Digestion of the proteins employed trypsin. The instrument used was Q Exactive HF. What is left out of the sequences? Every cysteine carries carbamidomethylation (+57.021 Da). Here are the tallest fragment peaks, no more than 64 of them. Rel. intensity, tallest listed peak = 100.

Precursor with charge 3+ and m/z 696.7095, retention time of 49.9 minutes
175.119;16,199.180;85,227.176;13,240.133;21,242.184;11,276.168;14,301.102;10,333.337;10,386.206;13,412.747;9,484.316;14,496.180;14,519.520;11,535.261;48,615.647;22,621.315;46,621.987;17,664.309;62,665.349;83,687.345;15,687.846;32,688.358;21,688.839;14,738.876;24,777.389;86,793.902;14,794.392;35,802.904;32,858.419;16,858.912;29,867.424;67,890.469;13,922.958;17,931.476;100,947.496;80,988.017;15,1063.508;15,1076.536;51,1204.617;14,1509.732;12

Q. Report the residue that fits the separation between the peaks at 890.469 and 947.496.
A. The gap is 57.027, which matches glycine (G), residue mass 57.021.

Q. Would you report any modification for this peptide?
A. No modifications to list.

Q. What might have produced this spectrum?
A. LIKEQGSQKEGLLEMQTR - high

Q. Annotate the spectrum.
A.
175.119	y1 +R
276.168	y2 +T
535.261	y4 +MQ
664.309	y5 +E
777.389	y6 +L
890.469	y7 +L
947.496	y8 +G
1076.536	y9 +E
1204.617	y10 +K
738.876	y13(2+) +GSQ
802.904	y14(2+) +Q
867.424	y15(2+) +E
931.476	y16(2+) +K
621.315	y16(3+)
988.017	y17(2+) +I
227.176	b2 +LI
484.316	b4 +KE
793.902	y14-H2O(2+)
794.392	y14-NH3(2+)
858.419	y15-H2O(2+)
858.912	y15-NH3(2+)
922.958	y16-NH3(2+)
199.180	a2
242.184	IK internal
386.206	KEQ internal